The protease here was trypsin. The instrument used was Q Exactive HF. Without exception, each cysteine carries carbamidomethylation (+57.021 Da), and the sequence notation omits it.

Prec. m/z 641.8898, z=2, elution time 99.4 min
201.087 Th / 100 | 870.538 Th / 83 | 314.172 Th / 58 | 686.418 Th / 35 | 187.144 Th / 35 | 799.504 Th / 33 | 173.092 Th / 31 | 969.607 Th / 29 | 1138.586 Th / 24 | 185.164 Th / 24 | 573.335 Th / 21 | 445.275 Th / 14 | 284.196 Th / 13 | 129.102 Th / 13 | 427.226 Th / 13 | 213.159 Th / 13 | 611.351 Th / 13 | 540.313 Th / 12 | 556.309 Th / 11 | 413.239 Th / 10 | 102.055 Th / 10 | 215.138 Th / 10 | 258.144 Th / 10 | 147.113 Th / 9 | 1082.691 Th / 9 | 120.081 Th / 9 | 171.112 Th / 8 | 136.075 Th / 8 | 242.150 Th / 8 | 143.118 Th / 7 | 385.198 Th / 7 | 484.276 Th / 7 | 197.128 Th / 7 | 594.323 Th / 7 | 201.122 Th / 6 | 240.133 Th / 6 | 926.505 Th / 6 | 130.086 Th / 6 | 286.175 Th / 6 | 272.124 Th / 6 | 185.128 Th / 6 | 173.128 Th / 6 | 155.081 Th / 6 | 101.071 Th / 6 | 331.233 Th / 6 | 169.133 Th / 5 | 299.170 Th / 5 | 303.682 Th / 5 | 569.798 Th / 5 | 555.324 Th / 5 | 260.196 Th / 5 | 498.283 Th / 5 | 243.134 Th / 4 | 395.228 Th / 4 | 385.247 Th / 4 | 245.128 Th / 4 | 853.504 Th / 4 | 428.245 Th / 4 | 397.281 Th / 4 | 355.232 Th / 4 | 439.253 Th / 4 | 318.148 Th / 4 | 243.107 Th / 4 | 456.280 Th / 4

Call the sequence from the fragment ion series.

Taking the precursor at m/z 641.8898 with its charge of 2+, we get a neutral mass of 1281.765 Da.

y series, C-terminal residue first, counted from water plus a proton (19.018):
y1 147.113: +128.095 = K
y2 260.196: +113.083 = L/I
y3 331.233: +71.037 = A
y4 445.275: +114.042 = N
y5 573.335: +128.060 = Q
y6 686.418: +113.083 = L/I
y7 799.504: +113.086 = L/I
y8 870.538: +71.034 = A
y9 969.607: +99.069 = V
y10 1082.691: +113.084 = L/I
What remains between the final y ion and the whole peptide (MH+)? 200.08 = a gap consistent with A + E

For the b series, read from the N-terminus and start from a proton (1.007):
b2 201.087: +200.080 = a gap consistent with A + E
b3 314.172: +113.085 = L/I
b4 413.239: +99.067 = V
b5 484.276: +71.037 = A

Partial sequence: <200.080>LVALLQNALK. Mass does not tell L from I, so L stands for either.

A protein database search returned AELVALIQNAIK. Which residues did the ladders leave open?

AE weighs 200.080, for the gap of 200.080.
Its calculated mass is 1281.766 Da, and the precursor gives 1281.765.

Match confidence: almost certain
Identified fragments: 101.071 immonium Q, 102.055 immonium E, 129.102 y1-H2O, 130.086 y1-NH3, 143.118 int VA-CO, 147.113 y1, 171.112 int VA, 173.092 a2, 185.128 int AL, 185.164 int LV-CO, 201.087 b2, 213.159 int LV, 215.138 int EL-CO, 242.150 int IQ, 243.107 int QN, 243.134 int EL, 260.196 y2, 284.196 int LVA, 286.175 a3, 299.170 int NAI, 314.172 b3, 331.233 y3, 355.232 int LIQ, 385.247 a4, 395.228 b4-H2O, 397.281 int LVAL, 413.239 b4, 427.226 int IQNA, 445.275 y4, 456.280 a5, 484.276 b5, 556.309 y5-NH3, 573.335 y5, 686.418 y6, 799.504 y7, 870.538 y8, 969.607 y9, 1082.691 y10